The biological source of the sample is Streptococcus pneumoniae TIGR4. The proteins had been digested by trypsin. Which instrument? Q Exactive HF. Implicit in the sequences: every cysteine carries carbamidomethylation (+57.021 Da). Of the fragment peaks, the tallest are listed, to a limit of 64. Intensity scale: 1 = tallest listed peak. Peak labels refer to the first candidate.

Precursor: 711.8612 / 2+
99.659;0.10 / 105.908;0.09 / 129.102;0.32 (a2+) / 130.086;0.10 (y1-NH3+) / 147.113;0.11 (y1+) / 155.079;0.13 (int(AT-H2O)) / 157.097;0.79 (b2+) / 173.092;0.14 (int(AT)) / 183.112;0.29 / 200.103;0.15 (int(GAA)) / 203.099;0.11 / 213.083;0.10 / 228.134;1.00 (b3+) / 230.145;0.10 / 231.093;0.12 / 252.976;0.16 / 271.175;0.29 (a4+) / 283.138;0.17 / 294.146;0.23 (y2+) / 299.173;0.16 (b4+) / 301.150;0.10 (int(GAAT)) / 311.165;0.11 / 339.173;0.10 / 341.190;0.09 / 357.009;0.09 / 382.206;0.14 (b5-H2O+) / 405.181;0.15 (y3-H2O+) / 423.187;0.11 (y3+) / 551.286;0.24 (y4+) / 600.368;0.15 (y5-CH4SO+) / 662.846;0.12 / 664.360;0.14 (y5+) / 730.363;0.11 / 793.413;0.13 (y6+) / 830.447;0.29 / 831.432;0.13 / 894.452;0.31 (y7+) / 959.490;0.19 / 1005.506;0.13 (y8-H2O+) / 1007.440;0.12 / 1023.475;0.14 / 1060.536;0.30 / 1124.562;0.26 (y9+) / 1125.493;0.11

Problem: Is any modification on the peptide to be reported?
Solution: Yes, record oxidation on M12.

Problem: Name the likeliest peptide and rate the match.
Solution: VGAATETELKEM[Oxidation]K
Est. probability: 0.99

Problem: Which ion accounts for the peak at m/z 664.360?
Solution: Peak at m/z 664.360, assigned y5+: the last 5 residues (LKEMK), charge 1+.